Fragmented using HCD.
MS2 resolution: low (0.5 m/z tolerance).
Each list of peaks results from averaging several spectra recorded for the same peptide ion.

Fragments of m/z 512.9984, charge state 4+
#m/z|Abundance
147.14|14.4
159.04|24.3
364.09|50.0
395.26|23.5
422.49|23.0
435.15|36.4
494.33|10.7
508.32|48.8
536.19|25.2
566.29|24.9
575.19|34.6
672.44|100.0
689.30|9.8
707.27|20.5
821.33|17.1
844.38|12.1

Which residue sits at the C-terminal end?
It is lysine (K).

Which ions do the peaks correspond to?
672.44 b12²⁺
364.09 y3
508.32 b9²⁺
435.15 y4
575.19 y11²⁺
536.19 y5
159.04 a2
395.26 a4
422.49 b7²⁺
707.27 b6
821.33 y8
147.14 y1
844.38 b7
689.30 b6-H2O or y7-NH3

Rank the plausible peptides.
1. VSVHHFHGNNVDLGTAC(+57.02)GK | 99%